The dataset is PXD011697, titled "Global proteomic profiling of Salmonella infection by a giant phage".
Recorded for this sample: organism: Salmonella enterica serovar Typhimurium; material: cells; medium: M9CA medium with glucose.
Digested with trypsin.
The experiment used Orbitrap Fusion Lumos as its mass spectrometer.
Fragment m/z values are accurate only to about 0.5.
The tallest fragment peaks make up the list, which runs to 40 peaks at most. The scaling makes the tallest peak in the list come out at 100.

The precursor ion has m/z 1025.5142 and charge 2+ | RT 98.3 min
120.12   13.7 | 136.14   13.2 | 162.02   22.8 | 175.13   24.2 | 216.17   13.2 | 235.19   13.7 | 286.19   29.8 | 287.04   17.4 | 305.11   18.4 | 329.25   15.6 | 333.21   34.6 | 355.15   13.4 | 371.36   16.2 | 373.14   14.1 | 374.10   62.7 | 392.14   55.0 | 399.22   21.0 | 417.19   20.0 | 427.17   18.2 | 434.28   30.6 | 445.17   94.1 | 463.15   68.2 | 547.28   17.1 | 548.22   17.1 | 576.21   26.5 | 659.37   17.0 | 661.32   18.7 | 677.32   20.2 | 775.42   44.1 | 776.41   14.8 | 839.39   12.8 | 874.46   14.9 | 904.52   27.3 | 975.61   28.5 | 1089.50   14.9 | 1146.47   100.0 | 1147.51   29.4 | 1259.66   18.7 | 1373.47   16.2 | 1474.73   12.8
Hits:
- [Carbamyl]-FNSAITNLGNTVNNLTSAR (prob. 90%)
PTMs: carbamylation on the N-terminus
Formula: C85H140N28O31
Calculated monoisotopic mass: 2049.0239 Da
Error: -4.9 ppm
Intensity explained: 76%
Backbone bonds with an ion: 16 of 18
Precursor neutral mass: 2049.014 Da
Stretches of unproven order: F1-N2, S17-A18
Ion assignments: 120.12 -> Imm-F | 175.13 -> y1 | 305.11 -> b2 | 333.21 -> y3 | 374.10 -> b3-18 | 392.14 -> b3 | 417.19 -> y4-17 | 434.28 -> y4 | 445.17 -> b4-18 | 463.15 -> b4 | 547.28 -> y5 | 576.21 -> b5 | 659.37 -> b6-18 | 661.32 -> y6 | 677.32 -> b6 | 775.42 -> y7 | 776.41 -> y7 M+1 | 874.46 -> y8 | 904.52 -> b8 | 975.61 -> y9 | 1089.50 -> y10 | 1146.47 -> y11 | 1147.51 -> y11 M+1 | 1259.66 -> y12 | 1474.73 -> y14